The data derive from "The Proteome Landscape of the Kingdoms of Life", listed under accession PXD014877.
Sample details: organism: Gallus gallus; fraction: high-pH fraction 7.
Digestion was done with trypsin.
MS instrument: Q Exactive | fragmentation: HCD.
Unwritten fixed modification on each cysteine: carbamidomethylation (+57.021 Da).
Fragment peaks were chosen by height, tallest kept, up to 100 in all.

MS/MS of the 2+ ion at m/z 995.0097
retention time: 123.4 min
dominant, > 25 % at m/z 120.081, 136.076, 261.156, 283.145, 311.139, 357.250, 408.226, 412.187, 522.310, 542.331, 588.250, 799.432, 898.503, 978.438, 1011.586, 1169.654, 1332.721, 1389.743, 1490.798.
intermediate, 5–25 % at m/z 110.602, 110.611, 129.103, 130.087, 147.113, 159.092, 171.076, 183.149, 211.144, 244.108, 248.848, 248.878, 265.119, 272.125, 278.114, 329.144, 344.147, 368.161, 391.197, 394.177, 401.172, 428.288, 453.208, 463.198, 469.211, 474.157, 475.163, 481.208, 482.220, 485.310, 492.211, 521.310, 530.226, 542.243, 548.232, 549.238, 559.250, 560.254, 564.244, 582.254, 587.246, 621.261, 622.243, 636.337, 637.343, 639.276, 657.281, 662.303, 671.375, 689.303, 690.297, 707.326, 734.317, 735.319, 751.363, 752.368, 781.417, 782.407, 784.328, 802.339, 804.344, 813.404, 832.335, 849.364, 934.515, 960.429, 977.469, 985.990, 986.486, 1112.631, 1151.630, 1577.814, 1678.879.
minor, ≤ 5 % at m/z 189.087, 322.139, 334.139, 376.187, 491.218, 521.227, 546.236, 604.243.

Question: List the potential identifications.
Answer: FYTSTGYGTLVQEGGAPIK (probable)

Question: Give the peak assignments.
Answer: Imm-F at 120.081 | y1-H2O at 129.103 | y1-NH3 at 130.087 | Imm-Y at 136.076 | y1 at 147.113 | internal TS-H2O at 171.076 | internal PI-CO at 183.149 | internal TS at 189.087 | internal PI at 211.144 | internal YT at 265.119 | internal GYG at 278.114 | a2 at 283.145 | b2 at 311.139 | internal TGY at 322.139 | y3 at 357.250 | b3-H2O at 394.177 | b3 at 412.187 | y4 at 428.288 | b4-H2O at 481.208 | y5 at 485.310 | y6 at 542.331 | b5-H2O at 582.254 | b6-H2O at 639.276 | b6 at 657.281 | y7 at 671.375 | y8-H2O at 781.417 | y8-NH3 at 782.407 | y8 at 799.432 | b7-H2O at 802.339 | y9 at 898.503 | prec-H2O++ at 985.990 | prec-NH3++ at 986.486 | y10 at 1011.586 | y11 at 1112.631 | y12-H2O at 1151.630 | y12 at 1169.654 | y13 at 1332.721 | y14 at 1389.743 | y15 at 1490.798 | y16 at 1577.814 | y17 at 1678.879